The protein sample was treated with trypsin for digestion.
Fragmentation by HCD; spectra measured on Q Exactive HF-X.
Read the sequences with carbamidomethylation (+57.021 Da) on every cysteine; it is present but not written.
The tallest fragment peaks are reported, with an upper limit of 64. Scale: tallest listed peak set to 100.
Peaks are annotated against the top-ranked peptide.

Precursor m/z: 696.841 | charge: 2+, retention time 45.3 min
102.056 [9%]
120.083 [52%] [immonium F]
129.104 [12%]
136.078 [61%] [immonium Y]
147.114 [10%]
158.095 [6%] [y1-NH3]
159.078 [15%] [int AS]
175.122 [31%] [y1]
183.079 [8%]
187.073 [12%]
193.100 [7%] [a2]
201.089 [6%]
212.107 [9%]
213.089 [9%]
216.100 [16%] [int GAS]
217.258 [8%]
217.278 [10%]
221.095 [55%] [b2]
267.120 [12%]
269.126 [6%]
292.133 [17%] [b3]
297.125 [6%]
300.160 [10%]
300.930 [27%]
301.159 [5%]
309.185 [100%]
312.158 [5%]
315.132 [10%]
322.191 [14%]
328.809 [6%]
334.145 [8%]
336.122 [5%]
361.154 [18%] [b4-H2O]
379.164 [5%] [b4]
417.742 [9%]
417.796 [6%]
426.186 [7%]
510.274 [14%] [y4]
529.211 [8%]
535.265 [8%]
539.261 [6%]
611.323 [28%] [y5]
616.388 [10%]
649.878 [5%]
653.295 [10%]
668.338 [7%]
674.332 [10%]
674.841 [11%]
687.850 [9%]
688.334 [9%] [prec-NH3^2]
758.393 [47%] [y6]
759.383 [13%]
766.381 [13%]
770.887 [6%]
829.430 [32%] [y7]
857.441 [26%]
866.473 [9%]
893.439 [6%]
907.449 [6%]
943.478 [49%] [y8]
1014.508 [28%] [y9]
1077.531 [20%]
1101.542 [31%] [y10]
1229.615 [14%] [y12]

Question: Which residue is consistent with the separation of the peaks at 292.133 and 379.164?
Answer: Observed 87.031, residue mass 87.032, matched to serine (S).

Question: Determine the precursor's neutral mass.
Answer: 1391.667 Da, found by subtracting 1.00728 from the m/z and multiplying the difference by 2.

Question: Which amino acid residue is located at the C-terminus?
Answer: The residue is arginine (R).

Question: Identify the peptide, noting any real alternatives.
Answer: YGASANAFTSFTR
Confidence in the match: 0.99

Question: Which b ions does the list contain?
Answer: b2, b3 and b4.

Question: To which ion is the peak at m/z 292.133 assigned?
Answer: m/z 292.133 is b3: the first 3 residues (YGA), charge 1+.

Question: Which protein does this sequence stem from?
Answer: Insulinase family protein (MX635_06800, A0AAW8RB65, Carnobacterium divergens), residues 88 to 100 (not unique: other genes encoding it, 1).